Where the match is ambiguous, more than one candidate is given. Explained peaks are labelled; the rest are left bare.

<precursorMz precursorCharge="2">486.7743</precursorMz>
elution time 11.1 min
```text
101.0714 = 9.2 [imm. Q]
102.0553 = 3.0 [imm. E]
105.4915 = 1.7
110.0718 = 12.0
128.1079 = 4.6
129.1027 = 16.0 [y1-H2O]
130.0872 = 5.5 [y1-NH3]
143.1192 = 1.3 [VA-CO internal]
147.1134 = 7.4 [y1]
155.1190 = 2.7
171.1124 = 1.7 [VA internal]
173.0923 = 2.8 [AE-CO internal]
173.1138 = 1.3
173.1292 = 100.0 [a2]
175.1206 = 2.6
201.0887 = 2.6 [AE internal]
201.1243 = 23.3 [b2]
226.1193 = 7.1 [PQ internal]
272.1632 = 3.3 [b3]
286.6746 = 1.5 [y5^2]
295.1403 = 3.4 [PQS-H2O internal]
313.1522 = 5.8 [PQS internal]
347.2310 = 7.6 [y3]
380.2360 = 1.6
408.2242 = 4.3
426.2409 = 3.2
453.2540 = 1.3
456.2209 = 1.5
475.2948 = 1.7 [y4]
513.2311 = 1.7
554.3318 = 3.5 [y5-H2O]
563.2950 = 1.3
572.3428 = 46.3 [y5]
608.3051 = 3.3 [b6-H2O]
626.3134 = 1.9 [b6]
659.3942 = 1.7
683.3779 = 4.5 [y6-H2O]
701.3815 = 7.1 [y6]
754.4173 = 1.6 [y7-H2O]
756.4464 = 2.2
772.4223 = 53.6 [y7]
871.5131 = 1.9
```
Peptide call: TVAEPQSIK
P(correct): 99%
Alternatives: none
Formula: C42H73N11O15; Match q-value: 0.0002; From protein: Small ribosomal subunit protein mS26 (PET123, P17558); Organism: Saccharomyces cerevisiae

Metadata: In terms of species, the sample is from Saccharomyces cerevisiae. The enzyme used for digestion was trypsin. Fragmented using HCD.